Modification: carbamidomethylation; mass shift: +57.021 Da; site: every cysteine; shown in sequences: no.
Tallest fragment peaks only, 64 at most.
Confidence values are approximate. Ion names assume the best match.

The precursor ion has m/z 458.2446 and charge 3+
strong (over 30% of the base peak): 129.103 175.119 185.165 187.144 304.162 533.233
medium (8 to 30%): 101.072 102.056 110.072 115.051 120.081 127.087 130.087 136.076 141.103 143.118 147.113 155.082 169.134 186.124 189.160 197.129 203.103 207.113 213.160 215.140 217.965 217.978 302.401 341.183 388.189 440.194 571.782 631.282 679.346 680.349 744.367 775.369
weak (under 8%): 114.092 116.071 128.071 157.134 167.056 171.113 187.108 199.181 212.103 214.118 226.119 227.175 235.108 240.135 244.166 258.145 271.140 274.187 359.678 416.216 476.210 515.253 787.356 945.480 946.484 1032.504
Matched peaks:
y1 +R 175.119
y2 +E 304.162
y4 +GD 476.210
y5 +G 533.233
y6 +K[+114.0429] 775.369
y6^2+ 388.189
y8 +GI 945.480
y9 +S 1032.504
b2 +LV 213.160
y10-H2O^2+ 571.782
a2 185.165
internal-SGI-H2O 240.135
internal-SGI 258.145
immonium Q 101.072
immonium E 102.056
y8 isotope 946.484
Sequence: LVQSGIK[+114.0429]GGDER
ID confidence: high, 99%
PTMs: a diglycine remnant of ubiquitin on K7
Formula: C56H97N19O21
Error: +1.0 ppm
Explained intensity: 33%
Source protein: Hedgehog-interacting protein (HHIP, Q96QV1)
Protein positions: 271-282
Taxon: Homo sapiens
Measured neutral mass: 1371.712 Da

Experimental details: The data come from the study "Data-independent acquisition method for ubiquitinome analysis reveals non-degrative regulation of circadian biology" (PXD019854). organism=Homo sapiens. Recorded for this sample: strain: U2OS; material: cells; treatment: MG132 (proteasome inhibitor); dose: 10 µM; time: 4 h; medium: DMEM with 10% fetal bovine serum; extract: diGly (K-ε-GG) antibody enrichment; fraction: pool P1. enzyme=trypsin. Fragmentation was carried out by HCD, with Q Exactive as the instrument.